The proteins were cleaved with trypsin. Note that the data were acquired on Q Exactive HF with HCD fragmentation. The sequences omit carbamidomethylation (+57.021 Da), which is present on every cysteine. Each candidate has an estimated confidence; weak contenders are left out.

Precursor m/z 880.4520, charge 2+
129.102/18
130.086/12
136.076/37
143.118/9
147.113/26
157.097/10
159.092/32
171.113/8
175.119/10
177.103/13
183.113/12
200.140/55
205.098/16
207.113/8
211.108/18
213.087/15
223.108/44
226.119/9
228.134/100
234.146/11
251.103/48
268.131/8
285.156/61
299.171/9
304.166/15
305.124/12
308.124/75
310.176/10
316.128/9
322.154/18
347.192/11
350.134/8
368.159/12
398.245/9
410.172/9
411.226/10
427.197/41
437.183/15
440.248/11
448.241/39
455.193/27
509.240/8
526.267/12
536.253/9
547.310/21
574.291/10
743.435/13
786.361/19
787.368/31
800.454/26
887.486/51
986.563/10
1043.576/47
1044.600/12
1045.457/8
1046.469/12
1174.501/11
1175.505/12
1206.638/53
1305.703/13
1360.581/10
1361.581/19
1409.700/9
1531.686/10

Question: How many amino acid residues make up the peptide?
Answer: The peptide is 17 residues long.

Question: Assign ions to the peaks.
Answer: 147.113 (y1), 347.192 (y3), 448.241 (y4), 547.310 (y5), 743.435 (y7), 800.454 (y8), 887.486 (y9), 1043.576 (y11), 1206.638 (y12), 1305.703 (y13), 251.103 (b2), 308.124 (b3), 455.193 (b4), 129.102 (y1-H2O), 130.086 (y1-NH3), 437.183 (b4-H2O), 536.253 (b5-H2O), 223.108 (a2), 427.197 (a4), 157.097 (internal-GV), 177.103 (internal-GF-CO), 205.098 (internal-GF), 304.166 (internal-GFV), 368.159 (internal-YGF), 136.076 (Y immonium)

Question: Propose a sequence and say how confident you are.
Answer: SYGFVYGVSGPVVTAEK
Estimated probability: 0.99

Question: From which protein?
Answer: V-type proton ATPase catalytic subunit A (vha-13, Q9XW92, Caenorhabditis elegans), residues 6 to 22.

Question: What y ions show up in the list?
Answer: y1, y3, y4, y5, y7, y8, y9, y11, y12 and y13.

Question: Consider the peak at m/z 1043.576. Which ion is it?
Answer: m/z 1043.576: y11, the last 11 residues (GVSGPVVTAEK), charge 1+.

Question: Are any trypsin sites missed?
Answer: Zero missed sites.